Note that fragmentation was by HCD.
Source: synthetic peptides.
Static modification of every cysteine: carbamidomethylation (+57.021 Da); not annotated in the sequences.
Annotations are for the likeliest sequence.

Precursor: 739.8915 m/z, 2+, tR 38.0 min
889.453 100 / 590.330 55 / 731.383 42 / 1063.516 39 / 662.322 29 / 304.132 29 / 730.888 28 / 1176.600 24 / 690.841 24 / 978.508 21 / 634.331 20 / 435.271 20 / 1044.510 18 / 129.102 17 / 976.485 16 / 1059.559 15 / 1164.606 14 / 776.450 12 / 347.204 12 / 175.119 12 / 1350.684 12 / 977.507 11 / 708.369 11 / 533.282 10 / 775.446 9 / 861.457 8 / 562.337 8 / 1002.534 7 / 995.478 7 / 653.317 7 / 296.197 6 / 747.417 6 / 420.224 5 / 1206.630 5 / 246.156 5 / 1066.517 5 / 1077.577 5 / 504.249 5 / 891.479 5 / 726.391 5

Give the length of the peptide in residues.
Residues: 14.

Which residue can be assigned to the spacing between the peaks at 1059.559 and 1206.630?
The observed gap, 147.071, agrees with the residue mass of phenylalanine (F), 147.068.

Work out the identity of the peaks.
y1 +R 175.119
y3 +FL 435.271
y8 889.453
y9 +L 1002.534
y10 +G 1059.559
y11 +F 1206.630
y13 +GS 1350.684
b4 420.224
b6 +GL 590.330
b11 1044.510
b8-H2O 726.391
a6 562.337
prec-H2O++ 730.888
prec-NH3++ 731.383

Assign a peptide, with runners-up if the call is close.
KGSFGLPGQGDFLR
ID confidence: 99%